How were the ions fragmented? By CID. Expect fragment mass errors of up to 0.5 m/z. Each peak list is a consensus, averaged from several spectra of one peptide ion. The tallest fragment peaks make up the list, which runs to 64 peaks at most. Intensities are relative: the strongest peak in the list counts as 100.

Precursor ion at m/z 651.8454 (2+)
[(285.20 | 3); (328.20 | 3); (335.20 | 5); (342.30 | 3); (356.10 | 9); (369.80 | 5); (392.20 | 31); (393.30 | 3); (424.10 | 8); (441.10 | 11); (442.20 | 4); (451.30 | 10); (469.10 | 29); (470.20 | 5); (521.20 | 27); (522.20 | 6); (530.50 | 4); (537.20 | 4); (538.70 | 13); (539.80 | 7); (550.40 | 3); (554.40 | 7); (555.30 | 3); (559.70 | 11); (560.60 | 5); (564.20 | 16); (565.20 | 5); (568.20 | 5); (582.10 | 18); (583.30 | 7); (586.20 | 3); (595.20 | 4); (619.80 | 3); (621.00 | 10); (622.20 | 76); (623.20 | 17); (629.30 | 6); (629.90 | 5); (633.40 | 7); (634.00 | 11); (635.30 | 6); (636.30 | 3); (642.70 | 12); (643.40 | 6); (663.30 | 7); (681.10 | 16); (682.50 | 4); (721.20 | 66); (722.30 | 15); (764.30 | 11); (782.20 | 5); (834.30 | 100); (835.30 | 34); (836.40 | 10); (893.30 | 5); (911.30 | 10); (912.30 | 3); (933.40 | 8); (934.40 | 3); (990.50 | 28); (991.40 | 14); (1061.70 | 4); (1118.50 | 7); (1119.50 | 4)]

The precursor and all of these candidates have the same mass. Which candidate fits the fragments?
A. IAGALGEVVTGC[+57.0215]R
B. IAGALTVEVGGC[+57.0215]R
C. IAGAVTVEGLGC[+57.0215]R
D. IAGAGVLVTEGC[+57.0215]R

D, IAGAGVLVTEGC[+57.0215]R. Matched fragment ions of the b and y series: 8 for A, 8 for B, 8 for C and 18 for D.

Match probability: 99%
Peak annotations: 285.20 = a4, 335.20 = y2, 392.20 = y3, 393.30 = y3 13C, 451.30 = b6-H2O, 469.10 = b6, 470.20 = b6 13C, 521.20 = y4, 522.20 = y4 13C, 559.70 = y11(2+), 564.20 = b7-H2O, 565.20 = b7-H2O 13C, 582.10 = b7, 595.20 = y12(2+), 622.20 = y5, 623.20 = y5 13C, 642.70 = p-H2O(2+), 663.30 = b8-H2O, 681.10 = b8, 721.20 = y6, 722.30 = y6 13C, 764.30 = b9-H2O, 834.30 = y7, 835.30 = y7 13C, 893.30 = b10-H2O, 911.30 = b10, 912.30 = b10 13C, 933.40 = y8, 934.40 = y8 13C, 990.50 = y9, 991.40 = y9 13C, 1118.50 = y11, 1119.50 = y11 13C